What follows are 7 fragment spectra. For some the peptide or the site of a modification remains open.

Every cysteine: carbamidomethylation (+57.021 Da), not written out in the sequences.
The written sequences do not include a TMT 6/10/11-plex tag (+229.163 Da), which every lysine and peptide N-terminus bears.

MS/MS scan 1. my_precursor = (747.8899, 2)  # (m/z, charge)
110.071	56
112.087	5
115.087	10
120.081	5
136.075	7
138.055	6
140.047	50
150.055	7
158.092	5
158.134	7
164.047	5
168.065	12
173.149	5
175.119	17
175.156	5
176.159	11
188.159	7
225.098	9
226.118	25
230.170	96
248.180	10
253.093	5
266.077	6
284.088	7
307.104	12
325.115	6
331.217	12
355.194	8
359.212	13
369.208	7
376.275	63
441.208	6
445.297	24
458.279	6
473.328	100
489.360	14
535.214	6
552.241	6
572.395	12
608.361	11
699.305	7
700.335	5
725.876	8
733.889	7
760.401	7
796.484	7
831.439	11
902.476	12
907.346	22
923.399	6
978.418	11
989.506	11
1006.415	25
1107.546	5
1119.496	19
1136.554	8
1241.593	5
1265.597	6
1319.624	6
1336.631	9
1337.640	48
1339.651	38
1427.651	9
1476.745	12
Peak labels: nothing assigned
Rank 1: unknown

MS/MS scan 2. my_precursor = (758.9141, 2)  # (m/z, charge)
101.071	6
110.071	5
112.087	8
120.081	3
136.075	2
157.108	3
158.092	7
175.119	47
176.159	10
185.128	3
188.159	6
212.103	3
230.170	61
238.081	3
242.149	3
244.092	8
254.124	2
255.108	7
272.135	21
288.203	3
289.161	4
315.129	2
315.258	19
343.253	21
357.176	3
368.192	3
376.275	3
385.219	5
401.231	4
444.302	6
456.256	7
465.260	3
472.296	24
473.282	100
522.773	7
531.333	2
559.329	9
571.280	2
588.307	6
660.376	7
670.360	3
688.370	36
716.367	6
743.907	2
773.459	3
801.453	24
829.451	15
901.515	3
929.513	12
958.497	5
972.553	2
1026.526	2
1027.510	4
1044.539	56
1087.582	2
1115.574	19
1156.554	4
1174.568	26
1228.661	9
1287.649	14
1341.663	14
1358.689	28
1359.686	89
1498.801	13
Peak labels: nothing assigned
Rank 1: no confident match

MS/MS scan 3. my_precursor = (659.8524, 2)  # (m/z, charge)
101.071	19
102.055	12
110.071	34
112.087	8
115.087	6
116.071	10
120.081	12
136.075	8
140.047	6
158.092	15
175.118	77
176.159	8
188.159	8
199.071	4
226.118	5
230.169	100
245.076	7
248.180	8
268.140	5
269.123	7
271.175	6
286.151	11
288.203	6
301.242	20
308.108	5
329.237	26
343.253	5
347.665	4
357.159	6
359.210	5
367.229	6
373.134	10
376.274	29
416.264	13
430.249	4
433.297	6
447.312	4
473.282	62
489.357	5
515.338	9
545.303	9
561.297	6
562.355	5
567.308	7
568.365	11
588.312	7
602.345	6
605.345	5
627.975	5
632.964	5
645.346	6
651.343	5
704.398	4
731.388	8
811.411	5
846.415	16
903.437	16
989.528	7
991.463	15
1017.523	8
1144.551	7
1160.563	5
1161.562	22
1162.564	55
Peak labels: 230.169 (whole tag); 175.118 (y1); 473.282 (y4); 329.237 (b1); 301.242 (a1); 101.071 (imm. Q); 903.437 (b6); 846.415 (b5); 158.092 (y1-NH3); 102.055 (imm. E); 286.151 (y2-NH3); 112.087 (imm. R-NH3); 731.388 (b4); 588.312 (y5); 602.345 (b3)
Rank 1: VSWEDGLQR (confidence 95%)
Calculated monoisotopic mass: 1317.6880 Da
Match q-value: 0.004

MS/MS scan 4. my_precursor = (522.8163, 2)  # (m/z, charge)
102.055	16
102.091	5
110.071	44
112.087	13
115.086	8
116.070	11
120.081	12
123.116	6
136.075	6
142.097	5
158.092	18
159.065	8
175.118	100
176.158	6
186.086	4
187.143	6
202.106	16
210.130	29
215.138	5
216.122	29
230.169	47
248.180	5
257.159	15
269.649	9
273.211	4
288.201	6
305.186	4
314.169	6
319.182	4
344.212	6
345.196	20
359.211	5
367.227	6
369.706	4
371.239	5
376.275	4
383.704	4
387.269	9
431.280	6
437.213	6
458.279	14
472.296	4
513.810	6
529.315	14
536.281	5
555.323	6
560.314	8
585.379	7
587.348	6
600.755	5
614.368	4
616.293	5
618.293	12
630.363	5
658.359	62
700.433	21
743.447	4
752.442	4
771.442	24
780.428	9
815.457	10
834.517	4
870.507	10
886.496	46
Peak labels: 175.118 (y1); 658.359 (b4); 230.169 (whole tag); 771.442 (b5); 700.433 (y6); 345.196 (b1); 158.092 (y1-NH3); 102.055 (imm. E); 257.159 (y2-NH3); 458.279 (b2); 529.315 (b3); 112.087 (imm. R-NH3); 870.507 (b6); 387.269 (y3); 513.810 (p-H2O++); 314.169 (LAE internal); 587.348 (y5); 630.363 (a4); 743.447 (a5)
Rank 1: DLAEIVR (confidence 65%) / DIAELVR (confidence 5%) / DLAELVR (confidence 5%)

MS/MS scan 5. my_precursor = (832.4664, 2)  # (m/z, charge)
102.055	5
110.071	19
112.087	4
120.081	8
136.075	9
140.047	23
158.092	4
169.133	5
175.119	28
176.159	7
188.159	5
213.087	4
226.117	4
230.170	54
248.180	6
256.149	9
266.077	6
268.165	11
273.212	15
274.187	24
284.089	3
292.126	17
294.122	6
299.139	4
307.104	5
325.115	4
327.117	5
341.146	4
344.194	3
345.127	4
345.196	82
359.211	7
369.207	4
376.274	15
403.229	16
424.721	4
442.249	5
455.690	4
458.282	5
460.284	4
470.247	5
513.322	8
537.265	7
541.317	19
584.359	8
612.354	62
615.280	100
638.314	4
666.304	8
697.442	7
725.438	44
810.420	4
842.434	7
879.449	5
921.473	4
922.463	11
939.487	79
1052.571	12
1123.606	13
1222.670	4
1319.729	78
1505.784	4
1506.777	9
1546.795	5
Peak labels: 345.196 (b1); 939.487 (y9); 1319.729 (y13); 612.354 (b4); 230.170 (whole tag); 725.438 (b5); 175.119 (y1); 274.187 (y2); 541.317 (b3); 403.229 (y3); 1123.606 (y11); 1052.571 (y10); 268.165 (PVA internal); 922.463 (y9-NH3); 584.359 (a4); 513.322 (a3); 697.442 (a5); 842.434 (y8); 537.265 (PPLGGD internal); 470.247 (y9++); 102.055 (imm. E); 442.249 (b2); 921.473 (y9-H2O); 158.092 (y1-NH3); 1222.670 (y12); 112.087 (imm. R-NH3)
Rank 1: DPVAIPPLGGDEVR (confidence 99%)
Calculated monoisotopic mass: 1662.9144 Da
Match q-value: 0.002

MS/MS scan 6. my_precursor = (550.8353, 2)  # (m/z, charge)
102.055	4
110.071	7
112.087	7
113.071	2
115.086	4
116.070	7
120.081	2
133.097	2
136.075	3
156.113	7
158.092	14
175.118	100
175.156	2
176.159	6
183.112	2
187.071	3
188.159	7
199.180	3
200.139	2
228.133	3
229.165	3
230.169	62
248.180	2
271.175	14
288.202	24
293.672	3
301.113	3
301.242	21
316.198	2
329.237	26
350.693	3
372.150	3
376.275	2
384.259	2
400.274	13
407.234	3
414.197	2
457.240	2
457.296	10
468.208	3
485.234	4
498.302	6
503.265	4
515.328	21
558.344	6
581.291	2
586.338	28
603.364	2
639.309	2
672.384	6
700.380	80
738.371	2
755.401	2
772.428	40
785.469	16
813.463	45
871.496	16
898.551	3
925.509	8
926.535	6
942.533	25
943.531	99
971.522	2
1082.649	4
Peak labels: 175.118 (y1); 700.380 (b5); 230.169 (whole tag); 813.463 (b6); 772.428 (y7); 586.338 (b4); 329.237 (b1); 288.202 (y2); 301.242 (a1); 515.328 (y4); 785.469 (a6); 158.092 (y1-NH3); 271.175 (y2-NH3); 400.274 (b2); 457.296 (b3); 112.087 (imm. R-NH3); 558.344 (a4); 498.302 (y4-NH3); 672.384 (a5); 102.055 (imm. E); 228.133 (NL internal); 372.150 (AGEN internal); 187.071 (GE internal); 301.113 (GEN internal); 200.139 (NL-CO internal); 755.401 (y7-NH3); 384.259 (y3-NH3); 414.197 (GENL internal)
Rank 1: VAGENLIR (confidence 98%)
Calculated monoisotopic mass: 1099.6552 Da
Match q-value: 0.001

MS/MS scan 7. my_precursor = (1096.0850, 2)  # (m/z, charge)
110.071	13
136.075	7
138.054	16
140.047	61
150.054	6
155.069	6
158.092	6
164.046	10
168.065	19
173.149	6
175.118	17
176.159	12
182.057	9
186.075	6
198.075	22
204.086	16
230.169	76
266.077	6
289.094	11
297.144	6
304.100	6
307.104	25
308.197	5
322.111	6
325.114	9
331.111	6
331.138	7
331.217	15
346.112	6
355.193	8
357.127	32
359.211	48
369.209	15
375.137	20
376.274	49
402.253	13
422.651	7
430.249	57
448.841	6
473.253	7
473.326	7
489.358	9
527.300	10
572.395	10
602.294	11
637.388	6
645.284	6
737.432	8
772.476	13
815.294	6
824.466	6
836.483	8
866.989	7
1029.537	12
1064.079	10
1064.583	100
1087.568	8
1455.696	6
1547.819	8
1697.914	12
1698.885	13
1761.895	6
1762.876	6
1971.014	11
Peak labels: 230.169 (whole tag); 430.249 (b2); 376.274 (y1); 359.211 (b1); 331.217 (a1); 772.476 (y5-CH4SO); 402.253 (a2); 1697.914 (y14-CH4SO); 527.300 (b3); 572.395 (y3-CH4SO); 1064.079 (p-CH4SO++); 489.358 (y2); 737.432 (b5); 1087.568 (p-NH3++); 1761.895 (y14); 824.466 (b6); 308.197 (PPI internal)
Rank 1: EAPPISTSVEDAEM[Oxidation]LK (confidence 90%)
Calculated monoisotopic mass: 2190.1495 Da
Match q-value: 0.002

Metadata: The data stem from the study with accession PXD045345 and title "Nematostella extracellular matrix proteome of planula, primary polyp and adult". The analysed material came from Nematostella vectensis. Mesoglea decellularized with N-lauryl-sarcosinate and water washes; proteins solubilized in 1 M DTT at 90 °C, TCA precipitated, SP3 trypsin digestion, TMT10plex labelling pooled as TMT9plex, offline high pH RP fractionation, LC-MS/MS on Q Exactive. Digestion of the proteins employed trypsin. The measurements were made on Q Exactive.